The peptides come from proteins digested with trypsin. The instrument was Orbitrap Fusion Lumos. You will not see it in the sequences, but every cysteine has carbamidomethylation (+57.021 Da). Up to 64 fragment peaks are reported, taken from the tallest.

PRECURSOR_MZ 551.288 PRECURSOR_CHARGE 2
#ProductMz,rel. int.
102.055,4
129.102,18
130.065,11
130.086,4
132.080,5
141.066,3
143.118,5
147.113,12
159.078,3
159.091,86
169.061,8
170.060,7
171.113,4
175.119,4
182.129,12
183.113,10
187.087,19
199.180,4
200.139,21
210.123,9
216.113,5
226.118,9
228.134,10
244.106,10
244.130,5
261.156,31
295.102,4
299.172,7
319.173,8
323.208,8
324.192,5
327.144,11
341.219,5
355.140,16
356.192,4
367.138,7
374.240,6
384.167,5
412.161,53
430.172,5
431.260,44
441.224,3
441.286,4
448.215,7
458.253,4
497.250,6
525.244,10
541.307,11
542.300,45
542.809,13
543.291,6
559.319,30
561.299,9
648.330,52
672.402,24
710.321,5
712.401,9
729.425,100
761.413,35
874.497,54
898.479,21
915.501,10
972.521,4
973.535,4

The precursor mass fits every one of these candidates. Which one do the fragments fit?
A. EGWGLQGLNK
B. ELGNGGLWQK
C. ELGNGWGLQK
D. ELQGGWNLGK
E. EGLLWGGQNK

EGWGLQGLNK, listed as A. Matched b and y fragment ions: 11 for A, 2 for B, 2 for C, 3 for D and 5 for E.

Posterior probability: 0.99
Matched peaks: a1 = 102.055, y1-H2O = 129.102, y1-NH3 = 130.086, internal GL-CO = 143.118, y1 = 147.113, a2 = 159.078, imm. W = 159.091, b2-H2O = 169.061, internal GL = 171.113, internal LN-CO = 200.139, internal GW-CO = 216.113, internal LN = 228.134, internal GW = 244.106, y2-NH3 = 244.130, y2 = 261.156, internal GLQ = 299.172, b3-H2O = 355.140, internal GLQG = 356.192, y3 = 374.240, b4-H2O = 412.161, b4 = 430.172, y4 = 431.260, y8++ = 458.253, b5-H2O = 525.244, y5 = 559.319, y6 = 672.402, b7-H2O = 710.321, y7-NH3 = 712.401, y7 = 729.425, y8-NH3 = 898.479, y8 = 915.501, y9 = 972.521